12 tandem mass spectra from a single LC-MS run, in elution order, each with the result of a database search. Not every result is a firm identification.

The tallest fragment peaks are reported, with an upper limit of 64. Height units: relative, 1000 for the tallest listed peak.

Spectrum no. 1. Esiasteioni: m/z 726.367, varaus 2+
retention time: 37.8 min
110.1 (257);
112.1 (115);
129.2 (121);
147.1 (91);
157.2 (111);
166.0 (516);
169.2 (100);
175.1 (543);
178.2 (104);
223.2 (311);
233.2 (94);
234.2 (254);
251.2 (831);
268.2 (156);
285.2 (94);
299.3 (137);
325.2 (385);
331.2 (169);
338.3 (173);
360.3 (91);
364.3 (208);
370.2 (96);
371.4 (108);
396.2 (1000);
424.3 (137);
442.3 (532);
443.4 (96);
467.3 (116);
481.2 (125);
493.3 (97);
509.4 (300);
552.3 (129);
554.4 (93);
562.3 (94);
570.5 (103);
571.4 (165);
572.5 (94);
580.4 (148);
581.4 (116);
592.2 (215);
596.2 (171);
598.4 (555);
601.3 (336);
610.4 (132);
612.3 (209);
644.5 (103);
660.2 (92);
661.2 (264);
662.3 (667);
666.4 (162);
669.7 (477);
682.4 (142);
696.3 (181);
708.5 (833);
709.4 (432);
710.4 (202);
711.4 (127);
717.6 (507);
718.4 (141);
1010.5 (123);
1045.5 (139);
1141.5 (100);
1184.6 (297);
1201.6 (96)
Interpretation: IHSE[Methyl]EDERPIGR (0.75); else IHSEE[Methyl]DERPIGR (0.10)
The fragments leave the site open.
Assigned peaks under the best match:
110.1: imm(H)
157.2: y1-H2O
175.1: y1
223.2: a2
233.2: b2-H2O
251.2: b2
338.3: b3
364.3: y6²⁺
424.3: y4-H2O
442.3: y4
443.4: y4 M+1
481.2: b4
580.4: y5-H2O
598.4: y5
601.3: y10²⁺
610.4: b5
669.7: y11²⁺
717.6: precursor-H2O²⁺
1010.5: b8
1184.6: y10-NH3
1201.6: y10

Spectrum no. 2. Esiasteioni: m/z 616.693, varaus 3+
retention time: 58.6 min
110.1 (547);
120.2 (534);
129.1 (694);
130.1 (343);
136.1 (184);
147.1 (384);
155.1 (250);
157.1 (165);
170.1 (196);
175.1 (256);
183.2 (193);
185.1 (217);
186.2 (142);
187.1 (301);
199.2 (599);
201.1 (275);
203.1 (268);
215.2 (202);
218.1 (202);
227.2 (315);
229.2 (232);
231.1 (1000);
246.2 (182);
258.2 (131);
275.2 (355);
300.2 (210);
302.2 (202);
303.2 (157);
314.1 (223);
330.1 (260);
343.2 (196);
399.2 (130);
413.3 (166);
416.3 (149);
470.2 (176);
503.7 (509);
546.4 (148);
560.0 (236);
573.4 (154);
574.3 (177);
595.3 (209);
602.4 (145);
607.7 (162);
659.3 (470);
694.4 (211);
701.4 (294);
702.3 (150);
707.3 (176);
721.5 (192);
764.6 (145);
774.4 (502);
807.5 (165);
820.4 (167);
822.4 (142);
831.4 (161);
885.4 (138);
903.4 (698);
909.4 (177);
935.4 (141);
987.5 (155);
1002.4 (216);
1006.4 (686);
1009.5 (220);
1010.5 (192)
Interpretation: LRPLDVIMAHPDTLKK via the M+1 peak (0.95)
Calculated monoisotopic mass: 1846.0499 Da
Share of listed intensity explained: 25%
Backbone bonds with an ion: 8 of 15
Assigned peaks:
110.1: imm(H)
129.1: y1-H2O
147.1: y1
258.2: y2-NH3
275.2: y2
470.2: b8²⁺
574.3: b10²⁺
595.3: b5
694.4: b6
701.4: y6
702.3: y6 M+1
721.5: b13-H2O²⁺
807.5: b7
820.4: y7-H2O
909.4: y8
1009.5: b9

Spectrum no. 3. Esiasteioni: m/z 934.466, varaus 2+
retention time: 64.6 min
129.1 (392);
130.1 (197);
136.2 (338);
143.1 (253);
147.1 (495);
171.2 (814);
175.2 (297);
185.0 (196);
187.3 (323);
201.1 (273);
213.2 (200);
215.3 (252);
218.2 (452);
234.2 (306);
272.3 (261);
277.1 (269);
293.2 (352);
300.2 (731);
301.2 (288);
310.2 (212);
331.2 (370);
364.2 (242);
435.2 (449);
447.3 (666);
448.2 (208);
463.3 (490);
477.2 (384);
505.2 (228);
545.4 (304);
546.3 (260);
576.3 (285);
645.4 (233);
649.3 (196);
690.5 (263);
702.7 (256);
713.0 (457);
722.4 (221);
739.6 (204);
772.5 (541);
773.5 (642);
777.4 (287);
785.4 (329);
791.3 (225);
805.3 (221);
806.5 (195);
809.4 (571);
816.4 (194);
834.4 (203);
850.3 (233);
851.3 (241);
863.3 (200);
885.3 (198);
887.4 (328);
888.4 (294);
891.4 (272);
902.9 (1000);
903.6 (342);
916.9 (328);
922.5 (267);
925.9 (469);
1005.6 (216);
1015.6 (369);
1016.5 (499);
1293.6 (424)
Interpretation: VAEYLSW[Trp->Kynurenin]GADARPDVSK (0.85)
Calculated monoisotopic mass: 1866.9112 Da
Share of listed intensity explained: 29%
Backbone bonds with an ion: 11 of 16
Assigned peaks:
129.1: y1-H2O
136.2: imm(Y)
143.1: a2
147.1: y1
171.2: b2
234.2: y2
272.3: a3
300.2: b3
463.3: b4
545.4: y5
576.3: b5
645.4: b6-H2O
772.5: y7
885.3: y16²⁺
887.4: y8
1015.6: y10

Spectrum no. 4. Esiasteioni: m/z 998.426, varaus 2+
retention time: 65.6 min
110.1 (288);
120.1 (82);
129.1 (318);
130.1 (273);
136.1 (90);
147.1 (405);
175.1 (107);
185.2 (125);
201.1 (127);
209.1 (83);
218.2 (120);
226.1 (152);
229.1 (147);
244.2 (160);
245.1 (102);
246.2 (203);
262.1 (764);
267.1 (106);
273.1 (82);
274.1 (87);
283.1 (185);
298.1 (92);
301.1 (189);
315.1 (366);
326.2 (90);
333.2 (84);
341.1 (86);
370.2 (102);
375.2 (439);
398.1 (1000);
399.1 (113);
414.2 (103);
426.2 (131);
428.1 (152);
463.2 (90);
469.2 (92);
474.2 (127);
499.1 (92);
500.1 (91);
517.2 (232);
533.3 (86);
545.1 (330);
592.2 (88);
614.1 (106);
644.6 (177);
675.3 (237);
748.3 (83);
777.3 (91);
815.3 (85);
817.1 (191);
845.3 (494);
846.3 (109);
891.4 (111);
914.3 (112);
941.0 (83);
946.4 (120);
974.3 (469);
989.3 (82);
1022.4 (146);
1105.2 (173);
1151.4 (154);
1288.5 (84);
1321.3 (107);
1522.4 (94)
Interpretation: EGND[Dehydrated]FYHEMTDSNVIDK (0.65); else E[Dehydrated]GNDFYHEMTDSNVIDK (0.10)
The fragments leave the site open.
Assigned peaks under the best match:
110.1: imm(H)
120.1: imm(F)
129.1: y1-H2O
136.1: imm(Y)
147.1: y1
262.1: y2
273.1: a3
283.1: b3-H2O
301.1: b3
375.2: y3
398.1: b4
399.1: b4 M+1
474.2: y4
517.2: a5
545.1: b5
675.3: y6
845.3: b7
846.3: b7 M+1
891.4: y8
946.4: a8
974.3: b8
989.3: precursor-H2O²⁺
1022.4: y9
1105.2: b9
1151.4: y10
1288.5: y11
1321.3: b11
1522.4: b13

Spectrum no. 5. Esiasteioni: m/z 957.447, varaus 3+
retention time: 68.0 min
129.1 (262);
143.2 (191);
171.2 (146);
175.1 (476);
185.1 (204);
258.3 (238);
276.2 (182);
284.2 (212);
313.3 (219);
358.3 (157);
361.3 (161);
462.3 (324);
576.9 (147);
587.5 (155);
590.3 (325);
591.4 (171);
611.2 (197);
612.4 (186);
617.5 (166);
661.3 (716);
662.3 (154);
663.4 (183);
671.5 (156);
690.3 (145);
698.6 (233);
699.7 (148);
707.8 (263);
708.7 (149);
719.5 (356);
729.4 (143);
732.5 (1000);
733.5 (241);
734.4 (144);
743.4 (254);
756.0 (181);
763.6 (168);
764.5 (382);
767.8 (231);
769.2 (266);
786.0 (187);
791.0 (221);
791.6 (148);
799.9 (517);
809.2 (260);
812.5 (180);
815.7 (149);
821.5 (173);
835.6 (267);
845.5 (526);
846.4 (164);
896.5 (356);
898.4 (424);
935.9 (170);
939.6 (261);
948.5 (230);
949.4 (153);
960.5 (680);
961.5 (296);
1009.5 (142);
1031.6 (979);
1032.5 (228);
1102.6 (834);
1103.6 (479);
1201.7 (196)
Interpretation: LAQM[Oxidation]QQLSHQ[Deamidated]DDDAAVAADLAAQTGER (0.45); else LAQM[Oxidation]Q[Deamidated]QLSHQDDDAAVAADLAAQTGER (0.20); else LAQM[Oxidation]QQ[Deamidated]LSHQDDDAAVAADLAAQTGER (0.20)
The fragments leave the site open.
Assigned peaks under the best match:
175.1: y1
185.1: b2
313.3: b3
361.3: y3
462.3: y4
590.3: y5
661.3: y6
662.3: y6 M+1
663.4: y14-H2O²⁺
719.5: y21³⁺
732.5: y7
733.5: y7 M+1
764.5: b13²⁺
791.0: b14-H2O²⁺
799.9: b14²⁺
812.5: b7-NH3
835.6: b15²⁺
845.5: y8
846.4: y8 M+1
896.5: y25³⁺
898.4: b8-H2O
960.5: y9
961.5: y9 M+1
1031.6: y10
1032.5: y10 M+1
1102.6: y11
1103.6: y11 M+1
1201.7: y12

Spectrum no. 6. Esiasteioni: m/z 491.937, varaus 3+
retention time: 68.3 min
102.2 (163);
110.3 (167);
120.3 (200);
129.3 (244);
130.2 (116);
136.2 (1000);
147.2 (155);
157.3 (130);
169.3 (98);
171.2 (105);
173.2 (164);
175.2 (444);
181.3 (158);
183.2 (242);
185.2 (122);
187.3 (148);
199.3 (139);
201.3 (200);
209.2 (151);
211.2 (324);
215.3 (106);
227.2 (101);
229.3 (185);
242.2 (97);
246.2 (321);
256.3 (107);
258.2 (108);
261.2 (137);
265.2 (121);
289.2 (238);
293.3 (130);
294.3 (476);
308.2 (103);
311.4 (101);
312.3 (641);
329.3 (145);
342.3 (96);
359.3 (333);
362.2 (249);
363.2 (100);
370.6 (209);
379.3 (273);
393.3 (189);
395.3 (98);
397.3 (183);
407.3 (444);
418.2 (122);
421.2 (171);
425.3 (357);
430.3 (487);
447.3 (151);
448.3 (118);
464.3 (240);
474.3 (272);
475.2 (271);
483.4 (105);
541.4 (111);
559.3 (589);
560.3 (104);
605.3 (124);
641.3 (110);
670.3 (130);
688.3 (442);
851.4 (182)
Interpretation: [Delta:H(2)C(2)]-LATLPTYEEAIAR (0.90)
Calculated monoisotopic mass: 1472.7875 Da
Share of listed intensity explained: 44%
Backbone bonds with an ion: 8 of 12
Assigned peaks:
136.2: imm(Y)
175.2: y1
183.2: a2
211.2: b2
246.2: y2
294.3: b3-H2O
312.3: b6²⁺ or b3
342.3: y3-NH3
359.3: y3
397.3: a4
425.3: b4
430.3: y4
541.4: y5-H2O
559.3: y5
560.3: y5 M+1
688.3: y6

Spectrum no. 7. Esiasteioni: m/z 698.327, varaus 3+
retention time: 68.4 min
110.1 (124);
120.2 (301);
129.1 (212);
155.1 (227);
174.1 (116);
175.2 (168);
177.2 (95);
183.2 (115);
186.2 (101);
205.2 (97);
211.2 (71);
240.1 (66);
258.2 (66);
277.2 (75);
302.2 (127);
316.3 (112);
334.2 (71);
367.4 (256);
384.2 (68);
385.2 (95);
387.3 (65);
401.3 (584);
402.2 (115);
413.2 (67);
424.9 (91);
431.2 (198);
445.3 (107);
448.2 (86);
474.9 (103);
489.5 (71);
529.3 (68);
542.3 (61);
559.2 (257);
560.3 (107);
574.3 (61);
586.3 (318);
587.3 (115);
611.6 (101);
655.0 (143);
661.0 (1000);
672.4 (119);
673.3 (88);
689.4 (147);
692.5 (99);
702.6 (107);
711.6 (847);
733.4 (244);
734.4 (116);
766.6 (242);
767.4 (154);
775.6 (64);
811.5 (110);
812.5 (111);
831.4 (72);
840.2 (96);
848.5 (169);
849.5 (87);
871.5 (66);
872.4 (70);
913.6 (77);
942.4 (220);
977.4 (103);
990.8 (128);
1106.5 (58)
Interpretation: IPGFEQPW[Dioxidation]EEDFGKPER (0.90)
Calculated monoisotopic mass: 2091.9538 Da
Share of listed intensity explained: 61%
Backbone bonds with an ion: 14 of 16
Assigned peaks:
120.2: imm(F)
175.2: y1
183.2: a2
211.2: b2
240.1: a3
367.4: y6²⁺
384.2: y3-NH3
387.3: a4
401.3: y3
402.2: y3 M+1
424.9: y7²⁺
474.9: y11³⁺
489.5: y8²⁺
529.3: y4
559.2: b9²⁺
586.3: y5
587.3: y5 M+1
661.0: y16³⁺
672.4: b6
692.5: precursor-H2O³⁺
711.6: y11²⁺
733.4: y6
734.4: y6 M+1
775.6: y12²⁺
840.2: y13²⁺
848.5: y7
849.5: y7 M+1
913.6: y14²⁺
977.4: y8
990.8: y16²⁺
1106.5: y9

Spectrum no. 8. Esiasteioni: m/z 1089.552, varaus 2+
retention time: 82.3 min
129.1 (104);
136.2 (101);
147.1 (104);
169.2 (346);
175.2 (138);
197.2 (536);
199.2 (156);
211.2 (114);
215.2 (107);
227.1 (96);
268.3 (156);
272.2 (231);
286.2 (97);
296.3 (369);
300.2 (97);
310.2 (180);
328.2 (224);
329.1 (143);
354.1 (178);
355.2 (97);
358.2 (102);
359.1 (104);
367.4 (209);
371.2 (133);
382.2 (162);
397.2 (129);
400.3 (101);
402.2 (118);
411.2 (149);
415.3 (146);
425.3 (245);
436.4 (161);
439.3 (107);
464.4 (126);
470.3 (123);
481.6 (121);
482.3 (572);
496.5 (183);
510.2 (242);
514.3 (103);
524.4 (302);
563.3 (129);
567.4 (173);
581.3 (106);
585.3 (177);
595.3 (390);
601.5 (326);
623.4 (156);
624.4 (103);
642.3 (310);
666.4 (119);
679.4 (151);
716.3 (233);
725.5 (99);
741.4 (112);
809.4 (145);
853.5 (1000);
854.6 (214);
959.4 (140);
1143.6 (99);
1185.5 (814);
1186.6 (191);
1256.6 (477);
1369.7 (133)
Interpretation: VDLPVVADIAPEQDDSVE[Methyl]PR (0.90)
Calculated monoisotopic mass: 2177.0852 Da
Share of listed intensity explained: 43%
Backbone bonds with an ion: 15 of 19
Assigned peaks:
175.2: y1
197.2: b2-H2O
215.2: b2
272.2: y2
300.2: a3
310.2: b3-H2O
328.2: b3
397.2: a4 or y3-H2O
415.3: y3
425.3: b4
514.3: y4
524.4: b5
595.3: a6
601.5: y5
623.4: b6
666.4: a7
716.3: y6
809.4: b8
959.4: y8
1185.5: y10
1186.6: y10 M+1
1256.6: y11
1369.7: y12

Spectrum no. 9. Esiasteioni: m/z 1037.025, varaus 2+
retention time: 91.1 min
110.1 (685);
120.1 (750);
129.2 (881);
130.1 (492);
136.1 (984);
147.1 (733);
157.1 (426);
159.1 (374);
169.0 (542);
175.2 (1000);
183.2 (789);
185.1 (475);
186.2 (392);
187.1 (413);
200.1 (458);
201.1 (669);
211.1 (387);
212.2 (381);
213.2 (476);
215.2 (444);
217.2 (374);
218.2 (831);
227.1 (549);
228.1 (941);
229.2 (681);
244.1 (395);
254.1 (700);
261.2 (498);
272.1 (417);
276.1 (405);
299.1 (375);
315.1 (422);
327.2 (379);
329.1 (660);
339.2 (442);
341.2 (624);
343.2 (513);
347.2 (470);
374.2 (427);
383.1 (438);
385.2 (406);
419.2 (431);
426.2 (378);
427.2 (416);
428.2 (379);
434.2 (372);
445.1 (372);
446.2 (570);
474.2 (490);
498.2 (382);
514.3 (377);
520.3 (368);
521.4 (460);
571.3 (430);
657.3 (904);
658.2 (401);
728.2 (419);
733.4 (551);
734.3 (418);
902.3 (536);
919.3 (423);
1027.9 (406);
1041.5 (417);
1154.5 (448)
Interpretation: unknown

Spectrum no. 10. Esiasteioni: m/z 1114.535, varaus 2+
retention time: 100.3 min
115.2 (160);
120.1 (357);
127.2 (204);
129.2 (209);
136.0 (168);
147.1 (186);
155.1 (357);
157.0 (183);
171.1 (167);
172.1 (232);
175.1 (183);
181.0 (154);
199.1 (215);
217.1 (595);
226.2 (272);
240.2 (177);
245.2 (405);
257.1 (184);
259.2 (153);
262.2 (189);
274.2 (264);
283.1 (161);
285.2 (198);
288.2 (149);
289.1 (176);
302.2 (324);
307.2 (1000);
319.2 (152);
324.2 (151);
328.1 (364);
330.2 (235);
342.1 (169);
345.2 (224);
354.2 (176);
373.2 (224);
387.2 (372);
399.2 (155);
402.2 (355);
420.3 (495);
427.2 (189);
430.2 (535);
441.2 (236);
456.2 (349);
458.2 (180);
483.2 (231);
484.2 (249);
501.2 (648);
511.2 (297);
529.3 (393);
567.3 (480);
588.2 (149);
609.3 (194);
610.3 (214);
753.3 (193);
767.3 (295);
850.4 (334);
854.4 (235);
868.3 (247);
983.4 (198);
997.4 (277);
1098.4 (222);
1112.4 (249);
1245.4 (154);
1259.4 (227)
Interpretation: VGAGPFPTELFDE[Methyl]TGEFLC[Carbamidomethyl]K (0.30); else VGAGPFPTELFDETGE[Methyl]FLC[Carbamidomethyl]K (0.30); else VGAGPFPTE[Methyl]LFDETGEFLC[Carbamidomethyl]K (0.20)
The fragments leave the site open.
Assigned peaks under the best match:
120.1: imm(F)
129.2: a2 or y1-H2O
147.1: y1
157.0: b2
257.1: a4
285.2: b4
289.1: y2-H2O
307.2: y2
354.2: a5
402.2: y3-H2O
420.3: y3
511.2: b6-H2O
529.3: b6
567.3: y4
753.3: y6
850.4: y14²⁺
854.4: y7
997.4: y8
1112.4: y9
1259.4: y10

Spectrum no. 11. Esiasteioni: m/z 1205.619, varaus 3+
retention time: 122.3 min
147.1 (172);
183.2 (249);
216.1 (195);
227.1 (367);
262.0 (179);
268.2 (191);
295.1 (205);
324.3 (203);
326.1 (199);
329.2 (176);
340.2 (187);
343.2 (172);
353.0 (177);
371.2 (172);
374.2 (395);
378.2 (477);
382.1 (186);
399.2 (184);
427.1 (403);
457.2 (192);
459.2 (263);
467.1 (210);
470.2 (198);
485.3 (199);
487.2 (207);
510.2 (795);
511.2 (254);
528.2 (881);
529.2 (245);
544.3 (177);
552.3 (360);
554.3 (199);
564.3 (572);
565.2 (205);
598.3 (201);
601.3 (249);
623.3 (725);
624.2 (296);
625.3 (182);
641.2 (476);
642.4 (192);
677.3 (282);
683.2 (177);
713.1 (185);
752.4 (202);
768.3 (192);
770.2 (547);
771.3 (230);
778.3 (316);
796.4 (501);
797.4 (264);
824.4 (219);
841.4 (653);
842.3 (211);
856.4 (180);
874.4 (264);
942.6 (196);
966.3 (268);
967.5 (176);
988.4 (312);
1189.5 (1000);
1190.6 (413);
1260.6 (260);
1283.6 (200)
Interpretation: [Delta:H(2)C(2)]-ASQNTIEAFGPLLPEFLGGSADLAPSNLTLWSGSK (0.40)
Assigned peaks:
147.1: y1
216.1: y2-H2O
295.1: b3-H2O
378.2: y4
399.2: a4
427.1: b4
510.2: b5-H2O
511.2: b5-H2O M+1
528.2: b5
529.2: b5 M+1
564.3: y5
565.2: y5 M+1
623.3: b6-H2O
641.2: b6
642.4: b6 M+1
677.3: y6
752.4: b7-H2O
770.2: b7
771.3: b7 M+1
778.3: y7
824.4: b8-NH3 or y16²⁺
841.4: b8
842.3: b8 M+1
874.4: y8-NH3
988.4: b9
1189.5: y11
1190.6: y11 M+1
1260.6: y12

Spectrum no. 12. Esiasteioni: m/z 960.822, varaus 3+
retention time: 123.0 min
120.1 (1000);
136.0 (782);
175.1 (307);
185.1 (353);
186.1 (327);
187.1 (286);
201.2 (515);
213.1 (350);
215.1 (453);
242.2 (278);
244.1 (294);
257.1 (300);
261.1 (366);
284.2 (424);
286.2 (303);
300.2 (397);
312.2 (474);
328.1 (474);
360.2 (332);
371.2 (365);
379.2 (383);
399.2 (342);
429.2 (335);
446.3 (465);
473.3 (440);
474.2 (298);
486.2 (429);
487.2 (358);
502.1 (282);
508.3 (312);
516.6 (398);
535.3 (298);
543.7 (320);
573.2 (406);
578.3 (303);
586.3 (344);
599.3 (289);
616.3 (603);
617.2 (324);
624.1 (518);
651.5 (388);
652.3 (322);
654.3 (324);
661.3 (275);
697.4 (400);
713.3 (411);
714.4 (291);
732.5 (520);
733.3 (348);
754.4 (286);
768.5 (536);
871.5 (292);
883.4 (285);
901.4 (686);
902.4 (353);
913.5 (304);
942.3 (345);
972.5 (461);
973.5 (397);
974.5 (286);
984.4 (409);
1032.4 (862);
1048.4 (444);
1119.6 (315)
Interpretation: FPDPAANPYLC[Carbamidomethyl]FAALLM[Oxidation]AGLDGIK[Carbamidomethyl]NK (0.40)
Assigned peaks:
120.1: imm(F)
136.0: imm(Y)
244.1: y2-NH3
261.1: y2
446.3: y3
599.3: b6
616.3: y5
617.2: y5 M+1
713.3: b7
768.5: b14²⁺
883.4: y8-H2O
901.4: y8
902.4: y8 M+1
972.5: y9
1119.6: y10

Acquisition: Sample: Salmonella phage SPN3US. The sample: material: cells; medium: M9CA medium with glucose. Proteins were digested with trypsin. Spectra from Orbitrap Fusion Lumos. Expect fragment mass errors of up to 0.5 m/z.